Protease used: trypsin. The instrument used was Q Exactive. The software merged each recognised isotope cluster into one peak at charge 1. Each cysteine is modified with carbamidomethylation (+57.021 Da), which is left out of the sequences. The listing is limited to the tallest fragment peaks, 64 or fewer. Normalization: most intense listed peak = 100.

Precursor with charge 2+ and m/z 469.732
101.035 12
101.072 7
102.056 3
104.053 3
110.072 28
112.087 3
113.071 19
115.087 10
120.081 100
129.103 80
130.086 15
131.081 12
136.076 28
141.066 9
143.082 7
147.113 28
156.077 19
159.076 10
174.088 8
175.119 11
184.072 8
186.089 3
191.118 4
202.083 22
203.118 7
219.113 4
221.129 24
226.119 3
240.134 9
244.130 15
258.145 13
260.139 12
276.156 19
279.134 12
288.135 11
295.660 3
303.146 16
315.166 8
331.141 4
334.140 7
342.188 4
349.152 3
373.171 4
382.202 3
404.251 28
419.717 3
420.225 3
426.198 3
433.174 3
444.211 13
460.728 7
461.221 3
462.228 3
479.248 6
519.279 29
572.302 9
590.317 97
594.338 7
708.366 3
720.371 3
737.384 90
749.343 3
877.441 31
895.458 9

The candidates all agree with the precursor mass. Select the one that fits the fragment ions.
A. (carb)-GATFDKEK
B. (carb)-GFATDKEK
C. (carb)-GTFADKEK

(carb)-GTFADKEK, option C. b and y ions matched: 7 for A, 7 for B and 12 for C.

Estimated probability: 90%
Peak labels: 147.113: y(1)+, 276.156: y(2)+, 404.251: y(3)+, 519.279: y(4)+, 260.139: y(4)++, 590.317: y(5)+, 295.660: y(5)++, 737.384: y(6)+, 419.717: y(7)++, 101.035: b(1)+, 202.083: b(2)+, 349.152: b(3)+, 129.103: y(1)-H2O+, 130.086: y(1)-NH3+, 258.145: y(2)-H2O+, 572.302: y(5)-H2O+, 184.072: b(2)-H2O+, 331.141: b(3)-H2O+, 174.088: a(2)+, 460.728: precursor-H2O++, 461.221: precursor-NH3++, 191.118: internal FA-CO, 219.113: internal FA, 244.130: internal DK, 315.166: internal ADK, 334.140: internal FAD, 373.171: internal DKE, 444.211: internal ADKE, 102.056: immonium E, 120.081: immonium F